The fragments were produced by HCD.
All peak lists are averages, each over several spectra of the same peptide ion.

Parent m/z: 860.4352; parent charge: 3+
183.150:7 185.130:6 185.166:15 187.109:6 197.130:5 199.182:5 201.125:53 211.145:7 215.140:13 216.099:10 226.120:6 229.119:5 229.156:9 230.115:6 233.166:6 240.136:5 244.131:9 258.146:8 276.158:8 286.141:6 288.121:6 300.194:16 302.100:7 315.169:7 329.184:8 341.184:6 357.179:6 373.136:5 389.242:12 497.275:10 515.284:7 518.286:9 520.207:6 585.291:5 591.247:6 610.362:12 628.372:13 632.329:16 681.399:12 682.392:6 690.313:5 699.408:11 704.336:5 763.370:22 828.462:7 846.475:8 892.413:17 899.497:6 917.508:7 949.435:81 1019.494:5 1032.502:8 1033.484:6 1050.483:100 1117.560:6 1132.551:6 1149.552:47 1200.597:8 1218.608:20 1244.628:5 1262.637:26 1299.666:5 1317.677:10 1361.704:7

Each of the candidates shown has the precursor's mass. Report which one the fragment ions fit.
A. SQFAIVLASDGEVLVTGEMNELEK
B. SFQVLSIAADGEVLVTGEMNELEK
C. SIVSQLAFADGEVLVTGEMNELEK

The answer is C, SIVSQLAFADGEVLVTGEMNELEK. Matched fragment ions of the b and y series: 16 for A, 16 for B and 20 for C.

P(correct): 0.99
Identified fragments:
- y2, 276.158
- y3, 389.242
- y4, 518.286
- y5, 632.329
- y6, 763.370
- y7, 892.413
- y8, 949.435
- y9, 1050.483
- y10, 1149.552
- y11, 1262.637
- y12, 1361.704
- b2, 201.125
- b3, 300.194
- b5, 515.284
- b6, 628.372
- b7, 699.408
- b8, 846.475
- b9, 917.508
- b12, 1218.608
- b13, 1317.677
- y2-H2O, 258.146
- y11-H2O, 1244.628
- b5-H2O, 497.275
- b6-H2O, 610.362
- b7-H2O, 681.399
- b8-H2O, 828.462
- b9-H2O, 899.497
- b12-H2O, 1200.597
- b13-H2O, 1299.666
- int(LA), 185.130
- int(VS), 187.109
- int(SQ), 216.099
- int(EV), 229.119
- int(GEV), 286.141
- int(TGE), 288.121
- int(DGE), 302.100
- int(VSQ), 315.169
- int(SQL), 329.184
- int(NEL), 357.179
- int(ADGE), 373.136
- b7-H2O+i, 682.392